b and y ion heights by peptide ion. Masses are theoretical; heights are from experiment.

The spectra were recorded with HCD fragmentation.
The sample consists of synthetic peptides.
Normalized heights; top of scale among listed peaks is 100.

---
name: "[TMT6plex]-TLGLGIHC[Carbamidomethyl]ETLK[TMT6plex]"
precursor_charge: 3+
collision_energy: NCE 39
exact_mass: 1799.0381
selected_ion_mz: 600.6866
peak_list:
  331.218: 7  # b1
  376.276: 34  # y1
  444.302: 5  # b2
  461.290: 20  # b7^2+
  489.360: 25  # y2
  501.323: 16  # b3
  508.773: 22  # y6^2+
  541.305: 8  # b8^2+
  565.315: 1  # y7^2+
  590.407: 35  # y3
  605.826: 7  # b9^2+
  614.407: 16  # b4
  656.350: 3  # b10^2+
  671.429: 100  # b5
  678.879: 1  # y10^2+
  712.892: 2  # b11^2+
  719.450: 32  # y4
  735.421: 2  # y11^2+
  784.513: 60  # b6
  879.481: 47  # y5
  921.572: 3  # b7
  1016.540: 7  # y6
  1186.645: 1  # y8

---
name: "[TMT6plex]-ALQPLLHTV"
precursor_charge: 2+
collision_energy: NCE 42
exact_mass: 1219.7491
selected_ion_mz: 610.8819
peak_list:
  110.071: 100  # imm(H)
  219.134: 5  # y2
  301.207: 21  # b1
  356.193: 7  # y3
  414.291: 31  # b2
  542.350: 93  # b3
  639.403: 7  # b4
  752.487: 26  # b5
  865.571: 9  # b6

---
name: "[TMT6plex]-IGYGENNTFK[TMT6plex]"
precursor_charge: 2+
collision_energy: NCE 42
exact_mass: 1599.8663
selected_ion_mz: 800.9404
peak_list:
  343.254: 98  # b1
  376.276: 100  # y1
  400.276: 94  # b2
  523.344: 49  # y2
  563.339: 32  # b3
  620.361: 22  # b4
  624.392: 19  # y3
  738.435: 10  # y4
  749.403: 25  # b5
  852.478: 10  # y5
  863.446: 20  # b6
  977.489: 17  # b7
  981.520: 3  # y6
  1038.542: 7  # y7
  1078.537: 4  # b8
  1201.605: 2  # y8
  1225.605: 2  # b9
  1258.627: 8  # y9

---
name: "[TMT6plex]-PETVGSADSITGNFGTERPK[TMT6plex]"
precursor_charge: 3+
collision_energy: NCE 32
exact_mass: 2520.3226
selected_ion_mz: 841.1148
peak_list:
  315.218: 36  # y3^2+
  376.276: 16  # y1
  456.266: 30  # b2
  458.774: 8  # y6^2+
  473.328: 40  # y2
  532.309: 10  # y7^2+
  557.313: 21  # b3
  589.330: 3  # y8^2+
  617.841: 11  # y9^2+
  629.430: 5  # y3
  656.382: 29  # b4
  668.365: 23  # y10^2+
  713.403: 14  # b5
  724.907: 6  # y11^2+
  768.423: 100  # y12^2+
  800.435: 12  # b6
  825.936: 13  # y13^2+
  861.455: 5  # y14^2+
  871.472: 7  # b7
  904.971: 9  # y15^2+
  916.541: 15  # y6
  933.481: 30  # y16^2+
  983.016: 11  # y17^2+
  986.499: 43  # b8
  1025.008: 12  # b18^2+
  1033.539: 21  # y18^2+
  1063.610: 11  # y7
  1073.531: 20  # b9
  1098.061: 4  # y19^2+
  1186.615: 8  # b10
  1234.674: 7  # y9
  1335.722: 11  # y10

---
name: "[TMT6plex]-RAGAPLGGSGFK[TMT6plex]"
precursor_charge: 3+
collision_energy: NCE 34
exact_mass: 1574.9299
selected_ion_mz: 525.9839
peak_list:
  193.639: 7  # b1^2+
  229.158: 4  # b2^2+
  257.669: 6  # b3^2+
  262.176: 16  # y2^2+
  290.686: 4  # y3^2+
  293.187: 28  # b4^2+
  334.202: 8  # y4^2+
  341.714: 77  # b5^2+
  376.276: 100  # y1
  386.271: 5  # b1
  391.224: 2  # y6^2+
  398.256: 69  # b6^2+
  426.766: 47  # b7^2+
  447.766: 2  # y7^2+
  455.277: 48  # b8^2+
  457.308: 2  # b2
  496.292: 20  # y8^2+
  498.793: 50  # b9^2+
  523.344: 56  # y2
  527.304: 42  # b10^2+
  580.366: 85  # y3
  585.367: 27  # b4
  600.838: 11  # b11^2+
  667.398: 34  # y4
  682.420: 2  # b5
  724.419: 38  # y5
  781.441: 83  # y6
  795.504: 12  # b6
  852.525: 9  # b7
  894.525: 13  # y7
  909.547: 9  # b8
  991.577: 6  # y8
  1053.600: 4  # b10
  1119.636: 1  # y10
  1200.669: 2  # b11

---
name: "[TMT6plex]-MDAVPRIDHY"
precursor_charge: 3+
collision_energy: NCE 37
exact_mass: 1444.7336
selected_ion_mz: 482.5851
peak_list:
  182.081: 21  # y1
  319.140: 3  # y2
  361.211: 4  # b1
  450.252: 10  # b6^2+
  476.238: 45  # b2
  506.794: 3  # b7^2+
  547.275: 36  # b3
  564.308: 100  # b8^2+
  632.837: 10  # b9^2+
  646.343: 18  # b4
  800.405: 14  # y6
  899.473: 3  # y7
  1085.537: 4  # y9

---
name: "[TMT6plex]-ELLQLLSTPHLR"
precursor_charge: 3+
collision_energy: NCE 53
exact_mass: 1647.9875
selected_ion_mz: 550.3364
peak_list:
  175.119: 21  # y1
  213.135: 3  # y3^2+
  261.661: 2  # y4^2+
  288.203: 9  # y2
  359.213: 84  # b1
  425.262: 8  # y3
  472.297: 100  # b2
  522.315: 15  # y4
  585.381: 50  # b3
  623.362: 3  # y5
  710.394: 10  # y6
  713.440: 21  # b4
  823.478: 3  # y7
  826.524: 1  # b5

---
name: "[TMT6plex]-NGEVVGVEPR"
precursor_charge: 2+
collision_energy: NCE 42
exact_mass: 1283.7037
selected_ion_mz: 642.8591
peak_list:
  175.119: 37  # y1
  272.172: 100  # y2
  344.213: 12  # b1
  401.235: 6  # b2
  530.277: 38  # b3
  557.304: 5  # y5
  629.346: 36  # b4
  656.373: 4  # y6
  728.414: 14  # b5
  755.441: 8  # y7
  785.435: 40  # b6
  884.504: 10  # b7
  941.505: 6  # y9
  1013.547: 7  # b8